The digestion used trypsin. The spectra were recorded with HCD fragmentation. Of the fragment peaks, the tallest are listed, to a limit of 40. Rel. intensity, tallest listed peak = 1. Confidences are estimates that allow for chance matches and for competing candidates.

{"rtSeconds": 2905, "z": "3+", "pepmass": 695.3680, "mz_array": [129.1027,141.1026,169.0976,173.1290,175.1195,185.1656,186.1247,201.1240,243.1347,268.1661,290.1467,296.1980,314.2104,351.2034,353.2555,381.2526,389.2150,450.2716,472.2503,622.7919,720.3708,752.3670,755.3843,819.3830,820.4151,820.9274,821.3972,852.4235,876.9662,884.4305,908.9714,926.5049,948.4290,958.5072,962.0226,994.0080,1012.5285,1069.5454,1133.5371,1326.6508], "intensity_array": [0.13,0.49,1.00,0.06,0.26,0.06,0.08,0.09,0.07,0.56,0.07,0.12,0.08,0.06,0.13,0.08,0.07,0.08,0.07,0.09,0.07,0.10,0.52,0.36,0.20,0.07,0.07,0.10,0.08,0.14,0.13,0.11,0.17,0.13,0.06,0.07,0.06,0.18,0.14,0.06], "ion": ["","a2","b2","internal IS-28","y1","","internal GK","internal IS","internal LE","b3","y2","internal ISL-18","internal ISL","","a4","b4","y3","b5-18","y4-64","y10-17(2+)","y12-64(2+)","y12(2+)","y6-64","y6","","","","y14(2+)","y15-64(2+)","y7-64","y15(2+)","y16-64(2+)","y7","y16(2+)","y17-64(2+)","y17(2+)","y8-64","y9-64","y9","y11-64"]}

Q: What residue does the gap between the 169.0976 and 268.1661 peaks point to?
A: The residue mass of valine (V) is 99.0684, which matches the gap of 99.0685.

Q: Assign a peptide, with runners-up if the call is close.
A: PAVISLLEQGKEPWM[Oxidation]VDR [near certain]

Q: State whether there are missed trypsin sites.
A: Yes; the enzyme missed 1, after K11.

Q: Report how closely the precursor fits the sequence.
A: The calculated m/z comes out at 695.3663, for an error of +2.4 ppm.

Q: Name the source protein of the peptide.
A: Zinc finger protein 829 (ZNF829, Q3KNS6), residues 81 to 98.

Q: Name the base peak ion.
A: mz=169.0976; ion=b2; description=the first 2 residues (PA), charge 1+